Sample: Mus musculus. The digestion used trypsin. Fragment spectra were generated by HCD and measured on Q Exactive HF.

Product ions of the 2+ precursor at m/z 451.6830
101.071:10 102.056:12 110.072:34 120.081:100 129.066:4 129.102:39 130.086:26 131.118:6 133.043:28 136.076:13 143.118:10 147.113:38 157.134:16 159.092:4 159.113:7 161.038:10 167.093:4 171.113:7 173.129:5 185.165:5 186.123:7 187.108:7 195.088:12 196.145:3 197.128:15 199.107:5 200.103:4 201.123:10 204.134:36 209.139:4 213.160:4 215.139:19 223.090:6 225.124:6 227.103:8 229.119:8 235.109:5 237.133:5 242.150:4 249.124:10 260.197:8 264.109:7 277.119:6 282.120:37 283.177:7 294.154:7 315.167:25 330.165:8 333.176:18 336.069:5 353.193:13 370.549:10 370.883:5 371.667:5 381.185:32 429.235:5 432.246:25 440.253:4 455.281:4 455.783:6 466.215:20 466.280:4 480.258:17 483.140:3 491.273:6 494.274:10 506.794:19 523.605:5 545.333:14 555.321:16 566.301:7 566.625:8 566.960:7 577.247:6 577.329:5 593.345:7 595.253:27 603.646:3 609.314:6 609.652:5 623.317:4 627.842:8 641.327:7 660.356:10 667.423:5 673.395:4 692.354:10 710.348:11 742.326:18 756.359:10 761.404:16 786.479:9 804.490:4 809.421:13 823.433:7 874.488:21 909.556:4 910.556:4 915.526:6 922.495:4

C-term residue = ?
Lysine, i.e. K.

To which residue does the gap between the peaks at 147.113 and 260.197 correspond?
Delta = 113.084; match: leucine or isoleucine (L/I) (residue mass 113.084).

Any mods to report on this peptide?
No, none to report.

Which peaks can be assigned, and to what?
y1 +K 147.113
y2 +I 260.197
y4 +CC 466.215
y5 +E 595.253
y6 +F 742.326
y6++ 371.667
b2 +GC 161.038
y1-H2O 129.102
y1-NH3 130.086
y5-H2O 577.247
a2 133.043
ECC internal 336.069
CFEC internal 483.140
imm(E) 102.056
imm(F) 120.081

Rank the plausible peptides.
GCFECCIK
Match probability: 99%

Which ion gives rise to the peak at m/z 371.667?
The ion observed at m/z 371.667 is y6++. It represents the last 6 residues (FECCIK), charge 2+.

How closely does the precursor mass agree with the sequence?
The m/z should be 451.6821 in theory, so the error is +2.0 ppm.